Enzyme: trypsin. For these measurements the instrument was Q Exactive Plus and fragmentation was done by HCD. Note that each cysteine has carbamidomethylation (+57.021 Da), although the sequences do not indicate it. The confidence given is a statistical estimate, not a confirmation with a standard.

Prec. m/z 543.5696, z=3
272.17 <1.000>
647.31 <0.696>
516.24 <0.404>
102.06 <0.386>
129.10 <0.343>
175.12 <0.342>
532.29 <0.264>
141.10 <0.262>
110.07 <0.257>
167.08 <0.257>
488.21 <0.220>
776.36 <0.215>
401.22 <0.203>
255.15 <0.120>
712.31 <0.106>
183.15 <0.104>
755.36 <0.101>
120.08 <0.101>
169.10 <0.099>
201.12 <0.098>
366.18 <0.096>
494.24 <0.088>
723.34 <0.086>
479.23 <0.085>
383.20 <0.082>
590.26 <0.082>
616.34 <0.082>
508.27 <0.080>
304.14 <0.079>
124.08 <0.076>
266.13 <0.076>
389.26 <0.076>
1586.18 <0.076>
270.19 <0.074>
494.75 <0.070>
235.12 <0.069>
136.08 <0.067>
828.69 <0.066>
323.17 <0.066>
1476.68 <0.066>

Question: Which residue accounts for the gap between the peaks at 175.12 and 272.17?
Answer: The two peaks differ by 97.05; this matches proline (P), residue mass 97.05.

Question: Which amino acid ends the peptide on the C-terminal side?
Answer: Arginine, written R.

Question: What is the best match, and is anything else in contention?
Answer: RLFDDEAS[Phospho]VDEPR
Estimated probability: 99%
Next best: n/a

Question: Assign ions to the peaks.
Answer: imm E at 102.06, imm F at 120.08, y1+ at 175.12, y2-NH3+ at 255.15, b2+ at 270.19, y2+ at 272.17, y3-H2O+ at 383.20, a3+ at 389.26, y3+ at 401.22, y4+ at 516.24, b4+ at 532.29, b5+ at 647.31, y7-H3PO4+ at 755.36, b6+ at 776.36

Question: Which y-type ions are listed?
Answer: y1, y2, y3 and y4.